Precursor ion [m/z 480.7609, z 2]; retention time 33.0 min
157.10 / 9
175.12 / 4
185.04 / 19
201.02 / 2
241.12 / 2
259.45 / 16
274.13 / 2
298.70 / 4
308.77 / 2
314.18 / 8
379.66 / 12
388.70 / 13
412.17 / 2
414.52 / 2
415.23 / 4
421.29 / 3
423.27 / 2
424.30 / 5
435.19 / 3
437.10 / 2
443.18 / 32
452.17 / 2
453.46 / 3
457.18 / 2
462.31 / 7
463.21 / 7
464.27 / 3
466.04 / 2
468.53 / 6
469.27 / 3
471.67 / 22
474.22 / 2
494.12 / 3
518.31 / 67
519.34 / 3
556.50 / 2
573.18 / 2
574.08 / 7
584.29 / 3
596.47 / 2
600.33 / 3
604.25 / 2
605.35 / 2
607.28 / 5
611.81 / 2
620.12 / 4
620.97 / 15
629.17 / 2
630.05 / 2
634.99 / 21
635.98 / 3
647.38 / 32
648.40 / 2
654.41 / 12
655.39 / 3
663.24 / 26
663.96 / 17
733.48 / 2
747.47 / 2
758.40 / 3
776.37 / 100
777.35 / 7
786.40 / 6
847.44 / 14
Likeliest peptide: LAEEPFVR, probability 99%
Modified residues: none; Molecular formula: C44H69N11O13; Theoretical neutral mass: 959.5076 Da; Cleavages seen: 7 of 7; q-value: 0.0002; Residues whose order the peaks leave open: none
Annotated peaks: 157.10: a2 or y1-H2O, 175.12: y1, 185.04: b2, 274.13: y2, 314.18: b3, 379.66: y6-H2O²⁺, 388.70: y6²⁺, 421.29: y3, 424.30: y7²⁺, 443.18: b4, 471.67: precursor-H2O²⁺, 518.31: y4, 519.34: y4 M+1, 647.38: y5, 648.40: y5 M+1, 776.37: y6, 777.35: y6 M+1, 786.40: b7, 847.44: y7

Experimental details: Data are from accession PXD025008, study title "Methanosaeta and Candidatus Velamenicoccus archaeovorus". Sample conditions: run type: fraction series; organism: Methanosaeta and Candidatus Velamenicoccus archaeovorus (enrichment culture); material: cells; medium: methanogenic medium with limonene as carbon source; extract: 10 000 S pellet (10kS cells); fraction: gel slice 02. Enzymatic digestion was performed using trypsin. Instrument: LTQ Orbitrap Velos, CID. Fragment m/z values are accurate only to about 0.5.